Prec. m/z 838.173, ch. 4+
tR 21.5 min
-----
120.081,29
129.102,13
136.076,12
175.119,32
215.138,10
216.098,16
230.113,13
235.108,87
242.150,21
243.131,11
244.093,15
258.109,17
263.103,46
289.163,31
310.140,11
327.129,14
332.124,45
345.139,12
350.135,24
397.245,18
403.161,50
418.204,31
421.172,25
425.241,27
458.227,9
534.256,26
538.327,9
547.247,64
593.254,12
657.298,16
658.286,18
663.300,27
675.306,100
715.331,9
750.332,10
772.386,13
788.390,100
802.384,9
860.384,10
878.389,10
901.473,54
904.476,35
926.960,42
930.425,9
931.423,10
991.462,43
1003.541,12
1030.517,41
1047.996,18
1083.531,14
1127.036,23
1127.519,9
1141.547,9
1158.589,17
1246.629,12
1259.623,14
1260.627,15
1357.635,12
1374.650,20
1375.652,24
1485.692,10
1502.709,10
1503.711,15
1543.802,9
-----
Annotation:
m/z 175.119: y1
m/z 904.476: y8
m/z 1003.541: y9
m/z 1246.629: y11
m/z 1543.802: y14
m/z 926.960: y17(2+)
m/z 425.241: b4
m/z 538.327: b5
m/z 397.245: a4
Proposed sequence: [Gln->pyro-Glu]-QSLILSTSQTTAPDAPPDPTVDQVDDTSIVVR
Posterior probability: 90%
Modifications: cyclisation to pyroglutamate on the N-terminus
Formula: C143H233N37O55
Matched intensity: 13%
Bond coverage: 8 of 31
Precursor neutral mass: 3348.663 Da

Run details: Sample details: strain: H9c2. enzyme=trypsin. Fragmentation was done with HCD.